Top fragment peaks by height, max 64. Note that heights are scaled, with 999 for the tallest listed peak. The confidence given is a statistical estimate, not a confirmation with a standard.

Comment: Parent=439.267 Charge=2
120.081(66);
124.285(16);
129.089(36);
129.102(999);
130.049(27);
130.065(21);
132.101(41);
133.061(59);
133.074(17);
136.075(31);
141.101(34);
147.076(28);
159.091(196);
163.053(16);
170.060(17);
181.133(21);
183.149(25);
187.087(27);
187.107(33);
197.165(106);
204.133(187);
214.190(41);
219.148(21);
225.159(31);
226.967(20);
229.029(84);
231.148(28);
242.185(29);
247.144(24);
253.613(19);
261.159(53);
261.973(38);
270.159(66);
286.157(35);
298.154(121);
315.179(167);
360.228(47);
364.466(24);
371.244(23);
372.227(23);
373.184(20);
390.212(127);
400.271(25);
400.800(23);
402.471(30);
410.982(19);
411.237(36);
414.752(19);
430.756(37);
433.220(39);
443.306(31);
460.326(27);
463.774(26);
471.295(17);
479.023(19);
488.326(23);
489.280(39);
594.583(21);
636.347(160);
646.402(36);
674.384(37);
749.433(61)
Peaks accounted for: 120.081 (Imm-F), 159.091 (Imm-W), 187.107 (y2-NH3), 204.133 (y2), 214.190 (a2), 225.159 (b2-NH3), 242.185 (b2), 360.228 (int(IFV)), 371.244 (b3-H2O), 372.227 (b3-NH3), 373.184 (y3-NH3), 390.212 (y3), 430.756 (parent-NH3++), 433.220 (int(FVW)), 460.326 (a4), 471.295 (b4-NH3), 488.326 (b4), 489.280 (y4), 636.347 (y5), 749.433 (y6)
Possible identities:
1. KIFVWKG, 99%
PTMs: none | Chemical formula: C45H68N10O8 | Calculated monoisotopic mass: 876.5222 Da | Matched intensity: 33% | Bonds covered: 5 of 6 | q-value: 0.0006 | Precursor neutral mass: 876.519 Da | Residues whose order the peaks leave open: K6-G7

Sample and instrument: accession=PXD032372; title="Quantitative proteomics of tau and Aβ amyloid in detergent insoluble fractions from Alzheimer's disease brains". organism=Homo sapiens. Proteins were proteolysed with Lys-N. Instrument = Orbitrap Eclipse; fragmentation = HCD.